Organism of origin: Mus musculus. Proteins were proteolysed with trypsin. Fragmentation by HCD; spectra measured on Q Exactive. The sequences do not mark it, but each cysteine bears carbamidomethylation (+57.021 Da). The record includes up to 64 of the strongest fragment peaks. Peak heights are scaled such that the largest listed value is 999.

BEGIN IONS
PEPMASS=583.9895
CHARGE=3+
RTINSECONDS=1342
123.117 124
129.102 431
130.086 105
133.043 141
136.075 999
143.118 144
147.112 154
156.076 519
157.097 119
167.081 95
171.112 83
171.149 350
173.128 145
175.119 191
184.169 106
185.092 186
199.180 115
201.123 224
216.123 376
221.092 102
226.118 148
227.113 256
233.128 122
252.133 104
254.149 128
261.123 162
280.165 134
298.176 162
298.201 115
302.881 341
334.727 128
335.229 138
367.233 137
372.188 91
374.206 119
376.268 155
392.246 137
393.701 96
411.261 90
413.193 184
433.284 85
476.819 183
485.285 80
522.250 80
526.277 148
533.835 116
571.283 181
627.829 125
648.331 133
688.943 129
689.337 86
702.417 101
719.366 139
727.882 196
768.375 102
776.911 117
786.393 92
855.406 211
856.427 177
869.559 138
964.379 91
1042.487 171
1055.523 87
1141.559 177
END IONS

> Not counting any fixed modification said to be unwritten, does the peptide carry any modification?
Modifications to report: none.

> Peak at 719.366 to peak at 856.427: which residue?
Peak-to-peak difference 137.061; matches histidine (H), residue mass 137.059.

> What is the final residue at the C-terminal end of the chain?
Arginine, R.

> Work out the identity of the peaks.
m/z 175.119: y1
m/z 648.331: y6
m/z 719.366: y7
m/z 856.427: y8
m/z 1042.487: y10
m/z 1141.559: y11
m/z 571.283: y11^2
m/z 627.829: y12^2
m/z 727.882: y14^2
m/z 171.149: a2

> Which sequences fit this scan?
VVPSLLVADHAESSAVR
Assignment confidence: 99%

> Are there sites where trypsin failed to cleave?
Zero.

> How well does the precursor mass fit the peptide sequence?
The calculated m/z comes out at 583.9880, for an error of +2.6 ppm.

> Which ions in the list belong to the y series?
y1, y6, y7, y8, y10, y11, y12 and y14.